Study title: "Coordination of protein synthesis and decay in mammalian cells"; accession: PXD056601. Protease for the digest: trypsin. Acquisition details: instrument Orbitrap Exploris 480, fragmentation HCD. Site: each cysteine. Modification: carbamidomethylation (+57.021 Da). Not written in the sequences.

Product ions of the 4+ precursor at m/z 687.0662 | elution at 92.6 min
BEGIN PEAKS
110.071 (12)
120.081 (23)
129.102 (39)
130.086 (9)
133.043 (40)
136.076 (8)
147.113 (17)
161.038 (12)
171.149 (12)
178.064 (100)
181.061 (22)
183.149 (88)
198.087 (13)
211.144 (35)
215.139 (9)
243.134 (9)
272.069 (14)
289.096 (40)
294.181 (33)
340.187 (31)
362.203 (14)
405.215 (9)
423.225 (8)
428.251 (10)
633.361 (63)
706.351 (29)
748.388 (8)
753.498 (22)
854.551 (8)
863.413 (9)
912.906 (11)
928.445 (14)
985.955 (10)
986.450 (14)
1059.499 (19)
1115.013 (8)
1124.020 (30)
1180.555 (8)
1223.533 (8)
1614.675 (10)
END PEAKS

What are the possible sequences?
1) CQPIEFDSTGNRDYAKDDPLEFK, confident, 99%

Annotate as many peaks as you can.
120.081 -> imm F; 129.102 -> y(1)-H2O; 130.086 -> y(1)-NH3; 133.043 -> a(1); 136.076 -> imm Y; 147.113 -> y(1); 183.149 -> internal PI-CO; 211.144 -> internal PI; 215.139 -> internal IE-CO; 243.134 -> internal IE; 272.069 -> b(2)-NH3; 289.096 -> b(2); 294.181 -> y(2); 340.187 -> internal PIE; 405.215 -> y(3)-H2O; 423.225 -> y(3); 633.361 -> y(5); 748.388 -> y(6); 863.413 -> y(7); 928.445 -> y(16)++; 985.955 -> y(17)++; 986.450 -> y(17)++ isotope; 1059.499 -> y(18)++; 1115.013 -> y(19)-H2O++; 1124.020 -> y(19)++; 1180.555 -> y(20)++

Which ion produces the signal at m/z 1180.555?
m/z 1180.555 is labelled y(20)++, which refers to the last 20 residues (IEFDSTGNRDYAKDDPLEFK), charge 2+.

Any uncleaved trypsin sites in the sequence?
Number missed: 2, directly after R12 and K16.

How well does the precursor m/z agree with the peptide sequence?
Taking 687.0670 as the calculated m/z, the error equals -1.1 ppm.